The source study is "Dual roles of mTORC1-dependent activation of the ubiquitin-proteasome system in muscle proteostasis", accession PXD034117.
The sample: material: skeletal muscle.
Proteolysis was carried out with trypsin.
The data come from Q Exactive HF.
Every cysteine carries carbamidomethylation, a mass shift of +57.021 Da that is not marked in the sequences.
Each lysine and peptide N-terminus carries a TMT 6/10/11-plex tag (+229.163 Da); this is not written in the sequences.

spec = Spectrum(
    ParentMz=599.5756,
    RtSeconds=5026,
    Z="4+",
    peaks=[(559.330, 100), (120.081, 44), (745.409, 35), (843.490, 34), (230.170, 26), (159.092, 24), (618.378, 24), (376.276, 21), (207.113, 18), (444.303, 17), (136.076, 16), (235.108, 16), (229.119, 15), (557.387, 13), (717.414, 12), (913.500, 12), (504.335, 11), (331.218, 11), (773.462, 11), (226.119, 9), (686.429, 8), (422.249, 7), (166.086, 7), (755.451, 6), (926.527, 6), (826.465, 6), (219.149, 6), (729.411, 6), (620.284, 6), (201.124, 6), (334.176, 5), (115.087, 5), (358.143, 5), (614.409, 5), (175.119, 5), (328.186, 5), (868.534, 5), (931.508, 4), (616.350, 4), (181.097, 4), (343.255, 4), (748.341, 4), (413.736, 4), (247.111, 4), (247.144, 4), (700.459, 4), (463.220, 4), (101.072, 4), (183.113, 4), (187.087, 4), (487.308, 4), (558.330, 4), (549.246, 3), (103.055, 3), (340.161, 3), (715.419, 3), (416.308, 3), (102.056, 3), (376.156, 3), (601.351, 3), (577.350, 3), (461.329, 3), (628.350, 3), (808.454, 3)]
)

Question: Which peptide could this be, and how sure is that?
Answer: TIDWVSFVEVM[Oxidation]PQNQK - near certain

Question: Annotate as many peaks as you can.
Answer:
101.072 imm Q
102.056 imm E
120.081 imm F
159.092 imm W
201.124 int ID-CO
207.113 int SF-CO
219.149 int FV-CO
226.119 int PQ
229.119 int ID
230.170 tag ion
235.108 int SF
247.111 int VM[Oxidation]
247.144 int FV
328.186 int VEV
331.218 b1
334.176 int VSF
340.161 int PQN
358.143 int EVM[Oxidation]-H2O
376.156 int EVM[Oxidation]
376.276 y1
413.736 y5-NH3 2+
416.308 a2
422.249 y5 2+
444.303 b2
463.220 int SFVE
487.308 y2-NH3
504.335 y2
559.330 b3
601.351 y3-NH3
618.378 y3
717.414 a4
729.411 y4-NH3
745.409 b4
826.465 b5-H2O
843.490 y5
913.500 b6-H2O
926.527 y6-CH4SO
931.508 b6

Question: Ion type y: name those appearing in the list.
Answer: y1, y2, y3 and y5.

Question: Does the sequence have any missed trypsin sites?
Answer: Zero.